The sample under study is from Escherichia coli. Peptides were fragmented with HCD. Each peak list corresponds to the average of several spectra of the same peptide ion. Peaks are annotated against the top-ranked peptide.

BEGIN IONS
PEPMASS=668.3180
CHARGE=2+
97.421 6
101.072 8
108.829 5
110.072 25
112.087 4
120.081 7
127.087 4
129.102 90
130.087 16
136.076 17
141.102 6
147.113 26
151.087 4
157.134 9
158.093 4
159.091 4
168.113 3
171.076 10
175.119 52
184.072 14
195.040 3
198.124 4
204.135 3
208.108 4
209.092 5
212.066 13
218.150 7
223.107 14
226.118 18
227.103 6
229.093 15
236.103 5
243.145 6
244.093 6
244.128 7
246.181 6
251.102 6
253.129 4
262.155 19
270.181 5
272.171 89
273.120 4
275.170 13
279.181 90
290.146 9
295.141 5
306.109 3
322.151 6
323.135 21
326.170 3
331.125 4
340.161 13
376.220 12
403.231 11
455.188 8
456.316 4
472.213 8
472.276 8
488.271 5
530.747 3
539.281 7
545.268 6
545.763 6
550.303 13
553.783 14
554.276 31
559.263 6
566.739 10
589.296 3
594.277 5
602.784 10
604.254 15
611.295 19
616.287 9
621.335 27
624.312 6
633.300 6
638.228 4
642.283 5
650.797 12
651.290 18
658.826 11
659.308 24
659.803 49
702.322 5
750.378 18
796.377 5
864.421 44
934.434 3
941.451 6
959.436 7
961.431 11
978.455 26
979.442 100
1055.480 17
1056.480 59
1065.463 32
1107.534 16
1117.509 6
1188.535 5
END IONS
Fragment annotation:
112.087 → Imm-R-NH3
120.081 → Imm-F
158.093 → y1-NH3+
175.119 → y1+
212.066 → b2-NH3+
229.093 → b2+
273.120 → y2-NH3+
290.146 → y2+
340.161 → b3-NH3+
403.231 → y3+
455.188 → b4-NH3+
472.213 → b4+
545.268 → y9-H2O++
545.763 → y9-NH3++
550.303 → y4+
554.276 → y9++
602.784 → y10-NH3++
611.295 → y10++
621.335 → y5+
659.308 → p-H2O++
659.803 → p-NH3++
750.378 → y6+
864.421 → y7+
961.431 → y8-H2O+
979.442 → y8+
1107.534 → y9+
Candidates:
1. NNKN[Deamidated]NEAFLDR, secure
Modifications: deamidation on N4
Explained intensity: 36%
Bond coverage: 10 of 10
Residues the ladder does not order: none